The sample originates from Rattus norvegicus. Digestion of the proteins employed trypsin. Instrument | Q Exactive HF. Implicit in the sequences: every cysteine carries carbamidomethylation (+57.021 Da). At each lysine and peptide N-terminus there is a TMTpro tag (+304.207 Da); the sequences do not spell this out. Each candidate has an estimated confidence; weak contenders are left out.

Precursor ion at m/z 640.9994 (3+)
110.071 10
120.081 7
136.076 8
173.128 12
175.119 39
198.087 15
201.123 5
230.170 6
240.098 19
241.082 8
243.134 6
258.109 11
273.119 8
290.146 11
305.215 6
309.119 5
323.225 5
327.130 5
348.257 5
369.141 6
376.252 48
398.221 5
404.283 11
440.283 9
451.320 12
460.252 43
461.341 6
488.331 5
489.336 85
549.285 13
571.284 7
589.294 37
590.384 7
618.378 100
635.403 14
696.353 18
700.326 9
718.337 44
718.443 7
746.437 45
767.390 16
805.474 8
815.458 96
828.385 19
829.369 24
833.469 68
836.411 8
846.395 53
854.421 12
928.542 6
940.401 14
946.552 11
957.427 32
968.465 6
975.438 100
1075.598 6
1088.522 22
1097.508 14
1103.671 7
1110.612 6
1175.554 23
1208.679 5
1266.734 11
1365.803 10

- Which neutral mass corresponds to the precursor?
  Result 1919.976 Da; calc: (m/z − 1.00728) × 3.

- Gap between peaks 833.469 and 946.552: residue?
  The interval measures 113.083 and matches leucine or isoleucine (L/I), residue mass 113.084.

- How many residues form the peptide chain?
  14 residues long.

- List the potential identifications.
  - AIEQSIEQEEGLN[Deamidated]R (prob. 99%)

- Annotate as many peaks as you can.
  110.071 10 ?
120.081 7 ?
136.076 8 ?
173.128 12 int SI-CO
175.119 39 y1
198.087 15 ?
201.123 5 int SI
230.170 6 ?
240.098 19 int EQ-H2O
241.082 8 ?
243.134 6 int IE
258.109 11 int EQ
273.119 8 y2-NH3
290.146 11 y2
305.215 6 whole tag
309.119 5 ?
323.225 5 ?
327.130 5 ?
348.257 5 a1
369.141 6 ?
376.252 48 b1
398.221 5 ?
404.283 11 ?
440.283 9 ?
451.320 12 ?
460.252 43 y4
461.341 6 a2
488.331 5 ?
489.336 85 b2
549.285 13 ?
571.284 7 y5-H2O
589.294 37 y5
590.384 7 a3
618.378 100 b3
635.403 14 ?
696.353 18 ?
700.326 9 y6-H2O
718.337 44 y6
718.443 7 a4
746.437 45 b4
767.390 16 ?
805.474 8 a5
815.458 96 b5-H2O
828.385 19 y7-H2O
829.369 24 y7-NH3
833.469 68 b5
836.411 8 ?
846.395 53 y7
854.421 12 ?
928.542 6 b6-H2O
940.401 14 ?
946.552 11 b6
957.427 32 y8-H2O
968.465 6 ?
975.438 100 y8
1075.598 6 b7
1088.522 22 y9
1097.508 14 ?
1103.671 7 ?
1110.612 6 ?
1175.554 23 y10
1208.679 5 ?
1266.734 11 ?
1365.803 10 ?